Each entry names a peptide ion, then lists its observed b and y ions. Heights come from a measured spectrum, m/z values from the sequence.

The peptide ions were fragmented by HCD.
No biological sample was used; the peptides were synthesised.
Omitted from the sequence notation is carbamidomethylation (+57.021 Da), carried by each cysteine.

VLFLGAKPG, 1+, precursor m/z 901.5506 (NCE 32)
173.092 22 y2
213.160 71 b2
301.187 46 y3
360.228 100 b3
372.224 11 y4
429.246 17 y5
473.312 13 b4
530.334 23 b5
542.330 7 y6
601.371 44 b6
689.398 10 y7
729.466 18 b7
826.519 11 b8

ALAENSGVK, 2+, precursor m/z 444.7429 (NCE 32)
147.113 28 y1
185.128 28 b2
246.181 2 y2
256.166 2 b3
303.203 9 y3
390.235 7 y4
504.278 14 y5
633.320 22 y6
704.357 100 y7
817.441 3 y8

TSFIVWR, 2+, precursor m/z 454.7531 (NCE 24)
175.119 23 y1
189.087 58 b2
360.713 15 y5++
361.198 11 y2
460.267 83 y3
573.351 72 y4
720.419 100 y5
807.451 17 y6

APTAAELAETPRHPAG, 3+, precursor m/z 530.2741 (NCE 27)
147.076 1 y2
169.097 51 b2
244.129 63 y3
270.145 22 b3
317.675 7 y6++
341.182 15 b4
368.198 12 y7++
381.188 2 y4
412.219 6 b5
432.720 5 y8++
468.238 54 y9++
524.780 23 y10++
537.289 2 y5
541.262 6 b6
589.302 34 y11++
604.817 2 b12++
624.820 72 y12++
634.342 38 y6
654.346 6 b7
660.339 66 y13++
673.347 22 b13++
710.863 100 y14++
725.383 3 b8
735.390 16 y7
759.389 14 y15++
854.425 3 b9
864.432 17 y8
935.469 18 y9
1048.553 6 y10
1177.596 6 y11
1208.627 1 b12
1248.633 1 y12

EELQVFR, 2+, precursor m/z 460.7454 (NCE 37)
175.119 100 y1
259.092 26 b2
322.187 75 y2
421.256 96 y3
549.314 86 y4
662.398 67 y5
791.441 6 y6

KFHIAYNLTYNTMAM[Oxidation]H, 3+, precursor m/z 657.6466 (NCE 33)
156.077 100 y1
253.099 2 y4++
276.171 3 b2
299.179 2 b5++
303.112 21 y2
374.149 22 y3
380.711 4 b6++
413.230 10 b3
437.732 20 b7++
494.274 11 b8++
505.190 14 y4
526.314 9 b4
544.798 5 b9++
597.351 11 b5
606.237 13 y5
626.330 3 b10++
683.351 2 b11++
720.280 16 y6
760.414 8 b6
874.457 18 b7
883.344 11 y7
984.391 5 y8
987.541 7 b8
1088.589 4 b9

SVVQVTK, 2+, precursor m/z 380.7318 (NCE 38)
147.113 100 y1
187.108 46 b2
248.160 74 y2
347.229 48 y3
475.287 17 y4
574.356 31 y5

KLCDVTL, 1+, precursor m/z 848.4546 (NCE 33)
233.150 13 y2
242.186 16 b2
332.218 3 y3
402.217 54 b3
517.244 100 b4
607.276 9 y5
616.312 81 b5
717.360 28 b6
720.360 2 y6

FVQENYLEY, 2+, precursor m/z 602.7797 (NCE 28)
182.081 100 y1
247.144 6 b2
311.124 10 y2
375.203 9 b3
504.245 6 b4
618.288 14 b5
781.352 46 b6
894.436 12 b7
1023.478 10 b8

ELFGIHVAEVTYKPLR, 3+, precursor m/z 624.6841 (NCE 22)
175.119 5 y1
243.134 48 b2
338.711 3 y5++
385.256 14 y3
389.235 9 y6++
390.202 6 b3
438.769 30 y7++
447.224 12 b4
513.351 6 y4
538.809 11 y9++
560.308 12 b5
588.343 13 y10++
598.819 3 b11++
656.872 80 y11++
676.414 7 y5
697.367 5 b6
713.414 14 y12++
741.925 58 y13++
777.462 8 y6
796.435 4 b7
815.459 100 y14++
849.467 2 b15++
876.530 3 y7
996.515 8 b9
1005.573 2 y8
1076.610 2 y9